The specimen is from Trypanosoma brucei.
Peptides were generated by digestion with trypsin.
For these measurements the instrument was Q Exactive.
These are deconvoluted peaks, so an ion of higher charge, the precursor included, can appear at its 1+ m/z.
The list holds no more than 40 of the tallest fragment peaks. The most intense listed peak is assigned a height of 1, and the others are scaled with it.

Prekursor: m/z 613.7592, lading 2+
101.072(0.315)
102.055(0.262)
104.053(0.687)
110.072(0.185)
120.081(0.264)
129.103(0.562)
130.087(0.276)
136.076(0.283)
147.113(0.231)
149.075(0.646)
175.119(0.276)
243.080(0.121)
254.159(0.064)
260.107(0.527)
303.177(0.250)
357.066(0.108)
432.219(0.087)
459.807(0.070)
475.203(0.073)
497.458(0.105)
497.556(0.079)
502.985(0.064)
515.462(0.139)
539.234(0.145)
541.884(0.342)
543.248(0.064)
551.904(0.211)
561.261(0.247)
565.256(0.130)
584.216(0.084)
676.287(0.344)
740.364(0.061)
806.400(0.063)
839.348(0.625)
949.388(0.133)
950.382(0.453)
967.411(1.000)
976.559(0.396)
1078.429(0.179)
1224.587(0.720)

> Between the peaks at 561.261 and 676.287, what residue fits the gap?
The spacing of 115.026 matches aspartate (D), whose residue mass is 115.027.

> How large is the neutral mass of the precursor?
With 1.00728 as the proton mass, (m/z − 1.00728) × 2 = 1225.504 Da.

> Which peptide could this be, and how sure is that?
{"MQQYDEEQR": "firm"}

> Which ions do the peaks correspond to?
y1	175.119
y2	303.177
y3	432.219
y4	561.261
y5	676.287
y6	839.348
y7	967.411
b2	260.107
y4-H2O	543.248
y7-H2O	949.388
y7-NH3	950.382
y7-H2O 2+	475.203
y8-NH3	1078.429
y8-H2O 2+	539.234
b2-NH3	243.080
imm. Q	101.072
imm. E	102.055
imm. M	104.053
imm. Y	136.076

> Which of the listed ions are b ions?
b2.